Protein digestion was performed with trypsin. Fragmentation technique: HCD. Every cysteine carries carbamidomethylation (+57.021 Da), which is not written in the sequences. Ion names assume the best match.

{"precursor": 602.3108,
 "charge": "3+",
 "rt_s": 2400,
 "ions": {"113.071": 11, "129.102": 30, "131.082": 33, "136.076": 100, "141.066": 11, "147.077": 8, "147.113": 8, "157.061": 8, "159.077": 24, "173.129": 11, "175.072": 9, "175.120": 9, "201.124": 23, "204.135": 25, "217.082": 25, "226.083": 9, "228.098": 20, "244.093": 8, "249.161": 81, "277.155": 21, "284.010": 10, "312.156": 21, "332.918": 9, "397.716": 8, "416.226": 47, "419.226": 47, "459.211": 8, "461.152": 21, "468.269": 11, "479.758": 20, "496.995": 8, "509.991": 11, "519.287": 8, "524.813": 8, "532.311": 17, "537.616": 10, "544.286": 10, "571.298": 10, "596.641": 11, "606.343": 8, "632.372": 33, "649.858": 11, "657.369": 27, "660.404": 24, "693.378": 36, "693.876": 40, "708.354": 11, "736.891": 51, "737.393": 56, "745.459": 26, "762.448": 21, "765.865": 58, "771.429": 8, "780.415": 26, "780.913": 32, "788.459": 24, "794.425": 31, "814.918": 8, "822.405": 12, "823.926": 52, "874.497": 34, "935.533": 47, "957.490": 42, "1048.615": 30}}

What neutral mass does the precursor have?
1803.911 Da, found by subtracting 1.00728 from the m/z and multiplying the difference by 3.

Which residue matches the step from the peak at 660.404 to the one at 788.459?
The spacing of 128.055 matches glutamine (Q), whose residue mass is 128.059.

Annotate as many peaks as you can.
129.10 y1-H2O
131.08 a2
136.08 Y immonium
141.07 b2-H2O
147.08 int SS-CO
147.11 y1
157.06 int SS-H2O
159.08 b2
173.13 int IS-CO
175.07 int SS
201.12 int IS
204.14 y2
228.10 b3-H2O
249.16 int YI-CO
277.16 int YI
419.23 y4
468.27 y8++
524.81 y9++
532.31 y5
596.64 precursor-NH3+++
606.34 y10++
649.86 y11++
660.40 y6
693.38 y12++
693.88 y12++ M+1
736.89 y13++
737.39 y13++ M+1
771.43 y7-NH3
780.42 y14++
780.91 y14++ M+1
788.46 y7
814.92 y15-H2O++
823.93 y15++
935.53 y8
1048.62 y9

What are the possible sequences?
1) GTSSSSSYIFQKISQGK 99%

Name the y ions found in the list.
y1, y2, y4, y5, y6, y7, y8, y9, y10, y11, y12, y13, y14 and y15.

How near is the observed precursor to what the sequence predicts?
The error is +5.7 ppm relative to the theoretical m/z of 602.3074.

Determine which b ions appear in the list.
b2.